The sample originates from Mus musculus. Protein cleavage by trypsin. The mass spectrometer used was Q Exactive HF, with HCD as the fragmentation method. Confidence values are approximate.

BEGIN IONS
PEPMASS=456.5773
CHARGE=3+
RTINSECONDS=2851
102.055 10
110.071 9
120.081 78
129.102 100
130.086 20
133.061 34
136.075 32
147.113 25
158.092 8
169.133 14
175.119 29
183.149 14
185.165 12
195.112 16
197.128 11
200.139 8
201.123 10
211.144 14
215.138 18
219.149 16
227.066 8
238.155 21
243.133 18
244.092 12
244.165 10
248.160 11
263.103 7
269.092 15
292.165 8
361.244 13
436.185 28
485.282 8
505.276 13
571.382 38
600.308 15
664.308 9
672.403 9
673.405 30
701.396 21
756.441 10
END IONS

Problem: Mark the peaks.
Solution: 120.081 is imm F, 129.102 is y1-H2O, 130.086 is y1-NH3, 136.075 is imm Y, 147.113 is y1, 227.066 is b2-NH3, 244.092 is b2, 248.160 is y2, 361.244 is y3, 571.382 is y5

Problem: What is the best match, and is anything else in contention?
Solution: DQFDYKPILTK
Est. probability: 0.99

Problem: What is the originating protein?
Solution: Centrosomal protein of 44 kDa (Cep44, Q5HZK1), residues 83 to 93.

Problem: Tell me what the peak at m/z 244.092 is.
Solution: The identity of the m/z 244.092 peak is b2: the first 2 residues (DQ), charge 1+.

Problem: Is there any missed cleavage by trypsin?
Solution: The peptide contains none.

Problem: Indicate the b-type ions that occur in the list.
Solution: b2.